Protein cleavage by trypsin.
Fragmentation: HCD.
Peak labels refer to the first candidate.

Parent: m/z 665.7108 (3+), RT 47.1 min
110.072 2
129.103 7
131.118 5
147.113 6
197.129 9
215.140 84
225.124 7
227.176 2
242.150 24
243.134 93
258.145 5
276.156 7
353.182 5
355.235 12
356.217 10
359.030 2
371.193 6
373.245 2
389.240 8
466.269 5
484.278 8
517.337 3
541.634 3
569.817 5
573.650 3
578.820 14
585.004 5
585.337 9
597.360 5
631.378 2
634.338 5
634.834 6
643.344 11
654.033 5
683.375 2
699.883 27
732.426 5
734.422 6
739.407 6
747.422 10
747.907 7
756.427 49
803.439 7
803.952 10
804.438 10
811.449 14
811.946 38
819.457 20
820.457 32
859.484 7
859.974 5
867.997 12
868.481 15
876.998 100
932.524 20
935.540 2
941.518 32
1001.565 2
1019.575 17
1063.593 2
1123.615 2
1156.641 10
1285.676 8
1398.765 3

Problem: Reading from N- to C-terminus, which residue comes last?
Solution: The residue is lysine (K).

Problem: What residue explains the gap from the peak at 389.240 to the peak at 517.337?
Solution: Observed 128.097, residue mass 128.095, matched to lysine (K).

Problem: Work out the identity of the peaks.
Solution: Imm-H (110.072), y1-H2O (129.103), y1 (147.113), a2 (215.140), b2-H2O (225.124), internal LL (227.176), internal LQ (242.150), b2 (243.134), y2-H2O (258.145), y2 (276.156), internal ELQ-H2O (353.182), internal LQL (355.235), b3 (356.217), internal ELQ (371.193), y3 (389.240), b4-H2O (466.269), b4 (484.278), y4 (517.337), y10-H2O²⁺ (569.817), y10²⁺ (578.820), y15³⁺ (585.004), y15³⁺+i (585.337), b5 (597.360), y5 (631.378), y11-H2O²⁺ (634.338), y11-NH3²⁺ (634.834), y11²⁺ (643.344), y12²⁺ (699.883), y6 (732.426), y13-H2O²⁺ (747.422), y13-NH3²⁺ (747.907), y13²⁺ (756.427), b14²⁺ (803.952), y14-H2O²⁺ (811.449), y14-NH3²⁺ (811.946), y7 (819.457), y14²⁺ (820.457), y15-H2O²⁺ (867.997), y15-NH3²⁺ (868.481), y15²⁺ (876.998), y16²⁺ (941.518), y9-H2O (1001.565), y9 (1019.575), y10 (1156.641), y11 (1285.676), y12 (1398.765)

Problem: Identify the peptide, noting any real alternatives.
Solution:
- LELQLLEHSLSTNKLEK, confident